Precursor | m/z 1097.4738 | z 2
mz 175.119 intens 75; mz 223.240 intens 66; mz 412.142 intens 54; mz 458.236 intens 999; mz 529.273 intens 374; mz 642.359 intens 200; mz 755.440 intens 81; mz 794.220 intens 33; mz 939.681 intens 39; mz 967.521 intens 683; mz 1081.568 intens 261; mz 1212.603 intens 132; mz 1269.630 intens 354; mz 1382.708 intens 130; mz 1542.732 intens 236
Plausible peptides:
1. ESGC[Carbamidomethyl]SMC[Carbamidomethyl]LGMNPDILAPGER (high, 99%)
Modifications: carbamidomethylation on C4 and carbamidomethylation on C7
Formula: C87H144N26O32S4
Calculated monoisotopic mass: 2192.9323 Da
Share of listed intensity explained: 96%
Bond coverage: 11 of 19
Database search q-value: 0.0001
Order not shown by the fragments: E1-M6, P12-D13, P17-E19
Peak annotations:
y4+ 458.236
y9+ 967.521
y5+ 529.273
y12+ 1269.630
y10+ 1081.568
y14+ 1542.732
y6+ 642.359
y11+ 1212.603
y13+ 1382.708
y7+ 755.440
y1+ 175.119
b7-H2O+ 794.220

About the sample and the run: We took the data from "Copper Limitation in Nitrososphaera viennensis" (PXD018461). The sample was taken from Nitrososphaera viennensis EN76. Recorded for this sample: strain: EN76; material: cells; treatment: copper limitation (TETA chelator); time: 13 days; extract: TRIzol protein extract. Cleaved with trypsin. Acquired on Q Exactive Plus. Processing: isotope clusters collapsed and converted to charge 1; other peaks left as measured.